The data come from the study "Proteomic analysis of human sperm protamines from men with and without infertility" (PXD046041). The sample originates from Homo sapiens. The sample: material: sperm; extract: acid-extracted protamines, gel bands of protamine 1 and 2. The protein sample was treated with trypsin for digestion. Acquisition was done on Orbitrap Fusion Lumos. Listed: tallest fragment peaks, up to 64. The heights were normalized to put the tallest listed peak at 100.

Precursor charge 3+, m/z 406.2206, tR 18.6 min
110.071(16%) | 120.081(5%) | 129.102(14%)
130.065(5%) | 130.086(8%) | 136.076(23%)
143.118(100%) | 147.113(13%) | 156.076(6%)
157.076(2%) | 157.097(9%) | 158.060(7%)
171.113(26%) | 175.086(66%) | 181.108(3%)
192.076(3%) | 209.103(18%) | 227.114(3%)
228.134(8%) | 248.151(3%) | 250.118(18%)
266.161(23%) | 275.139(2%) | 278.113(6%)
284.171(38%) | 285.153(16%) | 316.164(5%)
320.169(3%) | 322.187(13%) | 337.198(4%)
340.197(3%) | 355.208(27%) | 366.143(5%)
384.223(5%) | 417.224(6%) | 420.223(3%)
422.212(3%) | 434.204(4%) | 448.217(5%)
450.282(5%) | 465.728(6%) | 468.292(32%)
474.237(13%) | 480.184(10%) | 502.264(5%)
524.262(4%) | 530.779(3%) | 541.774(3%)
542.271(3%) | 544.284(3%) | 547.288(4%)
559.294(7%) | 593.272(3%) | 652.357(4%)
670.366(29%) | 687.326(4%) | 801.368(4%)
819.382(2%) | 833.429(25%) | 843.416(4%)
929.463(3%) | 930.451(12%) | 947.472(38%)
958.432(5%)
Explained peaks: 147.113: y1, 284.171: y2, 355.208: y3, 468.292: y4, 670.366: y5, 833.429: y6, 947.472: y7, 474.237: y7++, 530.779: y8++, 559.294: y9++, 157.097: b2, 384.223: b4, 547.288: b5, 130.086: y1-NH3, 266.161: y2-H2O, 337.198: y3-H2O, 450.282: y4-H2O, 930.451: y7-NH3, 465.728: y7-NH3++, 129.102: a2, 143.118: internal GI-CO, 171.113: internal GI, 181.108: internal AH-CO, 209.103: internal AH, 228.134: internal IN, 250.118: internal NY-CO, 278.113: internal NY, 285.153: internal GIN, 316.164: internal W(+15.99)L, 322.187: internal LAH, 366.143: internal YW(+15.99), 448.217: internal GINY, 480.184: internal NYW(+15.99), 524.262: internal W(+15.99)LAH, 593.272: internal INYW(+15.99), 110.071: immonium H, 136.076: immonium Y
Peptide matches:
#1 VGINYW(+15.99)LAHK (prob. 90%)
Chemical formula: C58H85N15O14; Theoretical neutral mass: 1215.6400 Da; Precursor error: -0.1 ppm; Intensity explained: 78%; Bonds covered: 9 of 9; Organism: Bos taurus; Precursor neutral mass: 1215.640 Da; Residues the ladder does not order: none